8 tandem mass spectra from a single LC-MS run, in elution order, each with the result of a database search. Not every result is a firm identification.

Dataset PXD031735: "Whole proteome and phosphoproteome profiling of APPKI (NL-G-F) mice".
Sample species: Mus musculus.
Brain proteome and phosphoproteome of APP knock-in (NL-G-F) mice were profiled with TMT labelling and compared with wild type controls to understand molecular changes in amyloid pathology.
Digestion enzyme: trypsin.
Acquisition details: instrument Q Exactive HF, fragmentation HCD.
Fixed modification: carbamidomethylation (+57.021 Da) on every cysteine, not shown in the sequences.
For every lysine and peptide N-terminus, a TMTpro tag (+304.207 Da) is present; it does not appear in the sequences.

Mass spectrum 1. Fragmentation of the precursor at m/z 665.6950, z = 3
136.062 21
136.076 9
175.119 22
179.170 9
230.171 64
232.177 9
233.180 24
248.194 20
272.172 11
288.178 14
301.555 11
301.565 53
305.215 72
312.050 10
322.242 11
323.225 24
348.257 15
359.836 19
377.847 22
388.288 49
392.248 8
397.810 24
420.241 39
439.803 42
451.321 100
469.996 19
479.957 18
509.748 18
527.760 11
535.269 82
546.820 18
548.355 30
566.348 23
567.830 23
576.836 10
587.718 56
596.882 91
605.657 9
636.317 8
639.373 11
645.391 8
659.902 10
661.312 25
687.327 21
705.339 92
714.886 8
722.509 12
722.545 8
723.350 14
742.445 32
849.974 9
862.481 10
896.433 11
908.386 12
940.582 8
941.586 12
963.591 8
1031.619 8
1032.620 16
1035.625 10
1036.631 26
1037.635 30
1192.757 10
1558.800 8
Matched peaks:
451.32 y_1+ +K
566.35 y_2+ +D
548.36 y_4++ +PK
1192.76 y_5+ +P
596.88 y_5++
420.24 b_1+ +D
535.27 b_2+ +D
636.32 b_3+ +T
1558.80 y_8-NH3+
705.34 b_4-H3PO4+
392.25 a_1+
645.39 internal PKD
742.45 internal PPKD
305.22 tag ion
Candidate sequences: {"DDTS(ph)PPKDK": 0.99}
Modified residues: phosphorylation on S4

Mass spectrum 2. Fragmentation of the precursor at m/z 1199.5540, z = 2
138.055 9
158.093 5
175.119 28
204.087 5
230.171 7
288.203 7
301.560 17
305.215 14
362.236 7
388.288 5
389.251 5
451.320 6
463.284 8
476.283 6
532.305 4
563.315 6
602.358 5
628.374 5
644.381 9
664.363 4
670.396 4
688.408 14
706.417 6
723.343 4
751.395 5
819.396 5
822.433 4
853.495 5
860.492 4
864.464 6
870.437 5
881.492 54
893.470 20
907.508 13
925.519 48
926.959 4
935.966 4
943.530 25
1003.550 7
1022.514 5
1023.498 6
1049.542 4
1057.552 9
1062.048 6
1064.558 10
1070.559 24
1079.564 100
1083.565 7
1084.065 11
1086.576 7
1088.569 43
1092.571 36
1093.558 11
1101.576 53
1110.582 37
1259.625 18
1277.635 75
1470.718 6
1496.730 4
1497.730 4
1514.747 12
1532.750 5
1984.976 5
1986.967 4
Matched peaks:
175.12 y_1+ +R
288.20 y_2+ +L
389.25 y_3+ +T
476.28 y_4+ +S
563.32 y_5+ +S
664.36 y_6+ +T
751.40 y_7+ +S
822.43 y_8+ +A
893.47 y_9+ +A
1022.51 y_10+ +E
1093.56 y_11+ +A
362.24 b_1+ +G
463.28 b_2+ +T
706.42 b_4+ +SR
860.49 b_6+ +PG
158.09 y_1-NH3+
1259.63 y_13-H3PO4+
532.31 b_3-H2O+
688.41 b_4-H2O+
943.53 b_7-H3PO4+
1023.50 b_7-H2O+
305.22 tag ion
Candidate sequences: {"GTSRPGT(ph)PS(ph)AEAASTSSTLR": 0.50, "GTS(ph)RPGT(ph)PSAEAASTSSTLR": 0.35, "GTS(ph)RPGTPS(ph)AEAASTSSTLR": 0.10}

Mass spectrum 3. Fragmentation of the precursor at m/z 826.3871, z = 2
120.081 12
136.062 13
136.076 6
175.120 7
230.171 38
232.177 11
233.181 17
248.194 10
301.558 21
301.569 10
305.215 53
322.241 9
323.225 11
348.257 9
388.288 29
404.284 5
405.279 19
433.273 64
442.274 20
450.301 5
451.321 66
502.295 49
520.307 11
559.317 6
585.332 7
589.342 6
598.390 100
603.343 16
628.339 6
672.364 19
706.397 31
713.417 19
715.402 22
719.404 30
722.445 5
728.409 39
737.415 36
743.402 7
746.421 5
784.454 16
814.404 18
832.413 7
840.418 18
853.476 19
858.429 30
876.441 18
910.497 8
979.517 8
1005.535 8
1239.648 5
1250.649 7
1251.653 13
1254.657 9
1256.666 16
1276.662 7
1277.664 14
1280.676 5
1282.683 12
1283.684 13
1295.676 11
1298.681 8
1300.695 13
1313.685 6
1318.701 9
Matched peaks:
451.32 y_1+ +K
598.39 y_2+ +F
713.42 y_3+ +D
784.45 y_4+ +A
433.27 b_1+ +Q
520.31 b_2+ +S
853.48 y_5-H3PO4+
502.30 b_2-H2O+
603.34 b_3-H3PO4+
405.28 a_1+
120.08 immonium F
305.22 tag ion
Candidate sequences: {"QST(ph)S(ph)ADFK": 0.80, "QS(ph)TS(ph)ADFK": 0.15}

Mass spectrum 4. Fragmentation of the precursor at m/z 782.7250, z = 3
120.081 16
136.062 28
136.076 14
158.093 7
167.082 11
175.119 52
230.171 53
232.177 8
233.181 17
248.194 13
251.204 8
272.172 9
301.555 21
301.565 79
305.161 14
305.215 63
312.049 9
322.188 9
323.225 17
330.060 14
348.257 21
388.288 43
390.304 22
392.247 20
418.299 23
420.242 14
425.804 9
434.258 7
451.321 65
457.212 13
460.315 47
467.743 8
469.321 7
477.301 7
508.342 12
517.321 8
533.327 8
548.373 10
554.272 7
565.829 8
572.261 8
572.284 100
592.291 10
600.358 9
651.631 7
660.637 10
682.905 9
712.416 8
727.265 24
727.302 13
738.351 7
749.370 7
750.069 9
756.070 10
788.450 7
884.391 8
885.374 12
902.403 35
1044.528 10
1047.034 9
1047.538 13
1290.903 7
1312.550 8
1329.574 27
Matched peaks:
175.12 y_1+ +R
322.19 y_2+ +F
572.28 y_4+ +SY
902.40 y_7+ +NTD
1329.57 y_11+
418.30 b_1+ +L
425.80 b_2++ +K
158.09 y_1-NH3+
305.16 y_2-NH3+
554.27 y_4-H2O+
884.39 y_7-H2O+
885.37 y_7-NH3+
1312.55 y_11-NH3+
460.32 b_3-H3PO4++
390.30 a_1+
750.07 precursor-H3PO4+++
120.08 immonium F
136.08 immonium Y
305.22 tag ion
Candidate sequences: {"LKS(ph)PSQDNTDSYFR": 0.99}
Modified residues: phosphorylation on S3

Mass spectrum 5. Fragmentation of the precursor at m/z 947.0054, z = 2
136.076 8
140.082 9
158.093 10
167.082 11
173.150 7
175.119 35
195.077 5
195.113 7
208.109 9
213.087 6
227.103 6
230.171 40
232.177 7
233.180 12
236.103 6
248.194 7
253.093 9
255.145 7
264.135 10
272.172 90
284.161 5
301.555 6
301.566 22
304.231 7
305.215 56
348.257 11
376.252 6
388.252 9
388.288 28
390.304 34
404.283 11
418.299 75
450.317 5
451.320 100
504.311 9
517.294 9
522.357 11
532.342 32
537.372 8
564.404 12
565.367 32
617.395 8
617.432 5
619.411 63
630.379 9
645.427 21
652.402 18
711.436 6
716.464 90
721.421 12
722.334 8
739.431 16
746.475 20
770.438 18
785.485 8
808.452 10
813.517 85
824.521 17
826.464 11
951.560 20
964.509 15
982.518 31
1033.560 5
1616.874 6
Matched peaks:
451.32 y_1+ +K
522.36 y_2+ +A
619.41 y_3+ +P
716.46 y_4+ +P
813.52 y_5+ +P
418.30 b_1+ +L
565.37 b_2+ +F
652.40 b_3+ +S
739.43 b_4+ +S
826.46 b_5+ +S
721.42 b_4-H2O+
808.45 b_5-H2O+
982.52 b_7-H3PO4+
390.30 a_1+
537.37 a_2+
711.44 a_4+
195.11 internal PP
305.22 tag ion
Candidate sequences: {"LFSSSSS(ph)PPPAK": 0.80, "LFSSSS(ph)SPPPAK": 0.15}

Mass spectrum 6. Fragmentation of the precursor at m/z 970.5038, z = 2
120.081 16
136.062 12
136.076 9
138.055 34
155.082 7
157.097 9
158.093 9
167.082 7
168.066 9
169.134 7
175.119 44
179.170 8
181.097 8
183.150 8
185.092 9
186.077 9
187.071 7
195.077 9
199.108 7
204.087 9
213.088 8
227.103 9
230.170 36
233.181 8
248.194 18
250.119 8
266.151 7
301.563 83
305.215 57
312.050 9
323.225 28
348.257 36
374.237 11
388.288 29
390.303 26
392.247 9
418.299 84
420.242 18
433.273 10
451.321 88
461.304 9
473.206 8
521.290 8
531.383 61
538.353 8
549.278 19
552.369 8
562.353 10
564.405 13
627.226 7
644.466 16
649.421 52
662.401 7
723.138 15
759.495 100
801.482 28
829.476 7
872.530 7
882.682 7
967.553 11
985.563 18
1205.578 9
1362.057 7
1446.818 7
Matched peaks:
451.32 y_1+ +K
552.37 y_2+ +T
649.42 y_3+ +P
418.30 b_1+ +L
531.38 b_2+ +L
644.47 b_3+ +L
759.50 b_4+ +D
390.30 a_1+
305.22 tag ion
Candidate sequences: {"LLLDPS(ph)ST(ph)PTK": 0.50, "LLLDPSS(ph)T(ph)PTK": 0.30, "LLLDPS(ph)S(ph)TPTK": 0.15}

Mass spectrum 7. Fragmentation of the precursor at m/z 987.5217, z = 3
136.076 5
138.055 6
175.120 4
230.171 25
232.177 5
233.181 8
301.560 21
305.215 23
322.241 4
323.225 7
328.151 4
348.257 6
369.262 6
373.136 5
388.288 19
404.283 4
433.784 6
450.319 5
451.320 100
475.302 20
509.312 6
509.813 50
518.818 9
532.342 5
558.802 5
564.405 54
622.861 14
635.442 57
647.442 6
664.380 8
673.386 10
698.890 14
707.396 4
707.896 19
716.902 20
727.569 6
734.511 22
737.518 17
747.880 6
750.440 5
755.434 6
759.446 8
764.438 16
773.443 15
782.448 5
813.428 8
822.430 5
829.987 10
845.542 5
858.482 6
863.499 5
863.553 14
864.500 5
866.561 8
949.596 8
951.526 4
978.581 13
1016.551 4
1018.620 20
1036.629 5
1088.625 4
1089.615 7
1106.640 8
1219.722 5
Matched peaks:
451.32 y_1+ +K
564.41 y_2+ +L
635.44 y_3+ +A
734.51 y_4+ +V
863.55 y_5+ +E
978.58 y_6+ +D
1106.64 y_7+ +Q
1219.72 y_8+ +I
737.52 b_1+ +K
369.26 b_1++
866.56 b_2+ +E
433.78 b_2++
845.54 y_5-H2O+
1088.63 y_7-H2O+
1089.62 y_7-NH3+
949.60 b_3-H3PO4+
475.30 b_3-H3PO4++
1036.63 b_4-H3PO4+
518.82 b_4-H3PO4++
558.80 b_4-H2O++
822.43 b_9-H3PO4++
328.15 internal PET
373.14 internal QDE
305.22 tag ion
Candidate sequences: {"KET(ph)SPETS(ph)LIQDEVALK": 0.40, "KET(ph)SPET(ph)SLIQDEVALK": 0.35, "KET(ph)S(ph)PETSLIQDEVALK": 0.15}

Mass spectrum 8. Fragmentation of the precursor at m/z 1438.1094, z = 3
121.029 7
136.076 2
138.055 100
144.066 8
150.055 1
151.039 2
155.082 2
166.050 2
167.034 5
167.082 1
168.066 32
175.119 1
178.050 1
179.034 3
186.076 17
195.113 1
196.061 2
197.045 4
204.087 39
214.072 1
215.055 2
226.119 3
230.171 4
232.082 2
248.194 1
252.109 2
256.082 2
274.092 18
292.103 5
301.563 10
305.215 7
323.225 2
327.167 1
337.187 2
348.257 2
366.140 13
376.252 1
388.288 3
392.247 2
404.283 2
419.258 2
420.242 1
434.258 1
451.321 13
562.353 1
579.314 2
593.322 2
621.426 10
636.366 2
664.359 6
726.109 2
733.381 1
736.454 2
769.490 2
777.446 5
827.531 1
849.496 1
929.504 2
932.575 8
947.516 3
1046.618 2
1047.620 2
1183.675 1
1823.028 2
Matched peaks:
451.32 y_1+ +K
621.43 y_3+ +GI
736.45 y_4+ +D
932.58 y_6+ +PV
1046.62 y_7+ +N
1183.68 y_8+ +H
1823.03 y_14+
419.26 b_1+ +N
593.32 b_3+ +SS
664.36 b_4+ +A
777.45 b_5+ +I
947.52 b_7-H3PO4+
636.37 a_4+
305.22 tag ion
1047.62 y_7+ 13C
Candidate sequences: {"NSSAITS(ph)PKGS(ph)LPPAALEPQTTVIHNPVDGIK": 0.45, "NSSAIT(ph)SPKGS(ph)LPPAALEPQTTVIHNPVDGIK": 0.10, "NSSAITS(ph)PKGSLPPAALEPQTT(ph)VIHNPVDGIK": 0.10, "NSSAITS(ph)PKGSLPPAALEPQT(ph)TVIHNPVDGIK": 0.10}